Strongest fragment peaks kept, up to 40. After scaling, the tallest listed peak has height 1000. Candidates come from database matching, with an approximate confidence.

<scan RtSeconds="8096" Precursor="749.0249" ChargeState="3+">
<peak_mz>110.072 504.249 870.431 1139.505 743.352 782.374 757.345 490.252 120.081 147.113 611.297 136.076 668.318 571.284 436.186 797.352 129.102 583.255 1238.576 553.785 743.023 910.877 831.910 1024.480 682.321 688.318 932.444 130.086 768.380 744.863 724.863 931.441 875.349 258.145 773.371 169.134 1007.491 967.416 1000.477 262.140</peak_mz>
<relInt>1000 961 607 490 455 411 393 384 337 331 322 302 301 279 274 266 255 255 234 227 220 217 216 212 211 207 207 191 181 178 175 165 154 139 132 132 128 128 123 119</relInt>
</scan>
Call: ELGRN(deam)GEIHVDNIDVFC(cam)EK - secure, 99%
Modifications: deamidation on N5 and carbamidomethylation on C17; Error: +2.1 ppm; Explained intensity: 82%; Protein: Probable imidazolonepropionase (AMDHD1, Q96NU7); Location: 217-235; Measured neutral mass: 2244.053 Da; Order taken from the database: E1-N5, G6-E7, C17-E18
Ion assignments:
immonium H: 110.072
immonium F: 120.081
y1-H2O: 129.102
y1-NH3: 130.086
y1: 147.113
y2-H2O: 258.145
y3: 436.186
b9++: 504.249
b10++: 553.785
b5: 571.284
y4: 583.255
b11++: 611.297
b12++: 668.318
y5: 682.321
y11++: 688.318
b13++: 724.863
precursor-H2O+++: 743.023
precursor-NH3+++: 743.352
y12++: 744.863
b7: 757.345
b14-H2O++: 773.371
b14++: 782.374
y6: 797.352
b15++: 831.910
b8: 870.431
b9: 1007.491
y8: 1024.480
y9: 1139.505
y10: 1238.576

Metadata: This one is from Homo sapiens. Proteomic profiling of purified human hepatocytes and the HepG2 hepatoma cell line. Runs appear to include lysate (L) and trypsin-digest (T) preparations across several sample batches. Sample conditions: method: Q Exactive, LC-MS/MS. enzyme=trypsin. Frag. method: HCD.